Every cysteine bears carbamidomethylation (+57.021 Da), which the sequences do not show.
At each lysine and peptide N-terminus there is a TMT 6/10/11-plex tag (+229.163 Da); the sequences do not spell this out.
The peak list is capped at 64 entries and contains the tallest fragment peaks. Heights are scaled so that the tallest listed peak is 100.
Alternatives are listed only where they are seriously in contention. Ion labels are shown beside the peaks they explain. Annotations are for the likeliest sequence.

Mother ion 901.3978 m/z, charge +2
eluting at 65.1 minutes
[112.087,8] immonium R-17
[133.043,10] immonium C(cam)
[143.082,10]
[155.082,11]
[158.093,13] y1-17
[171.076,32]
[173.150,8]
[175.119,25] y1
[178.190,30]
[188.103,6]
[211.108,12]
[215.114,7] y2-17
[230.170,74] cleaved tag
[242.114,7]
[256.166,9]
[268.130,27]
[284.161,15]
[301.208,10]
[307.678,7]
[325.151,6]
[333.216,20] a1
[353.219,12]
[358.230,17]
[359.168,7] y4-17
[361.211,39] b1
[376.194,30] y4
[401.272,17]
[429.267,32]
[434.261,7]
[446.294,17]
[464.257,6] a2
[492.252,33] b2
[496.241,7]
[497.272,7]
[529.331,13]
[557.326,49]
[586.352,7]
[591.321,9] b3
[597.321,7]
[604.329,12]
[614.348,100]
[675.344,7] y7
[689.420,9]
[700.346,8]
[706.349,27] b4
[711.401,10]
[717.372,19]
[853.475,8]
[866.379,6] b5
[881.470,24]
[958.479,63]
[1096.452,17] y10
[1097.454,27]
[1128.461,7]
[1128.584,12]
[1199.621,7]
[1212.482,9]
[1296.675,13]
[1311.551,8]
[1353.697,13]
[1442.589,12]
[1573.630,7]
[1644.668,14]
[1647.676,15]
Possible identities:
#1 MMVDCTCLGEGSGR (0.99)
PTMs: only the fixed ones
Formula: C67[13C]4H121N20[15N]O25S4
Backbone bonds with an ion: 8 of 13
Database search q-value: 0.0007
Taxon: Homo sapiens
Observed mass: 1800.781 Da
Cleavage: one end was not made by the enzyme

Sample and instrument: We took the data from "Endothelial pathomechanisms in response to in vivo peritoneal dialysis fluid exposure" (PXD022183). The biological material was derived from Homo sapiens. Proteins were subjected to digestion with trypsin. Mass spectrometer Q Exactive, fragmentation HCD.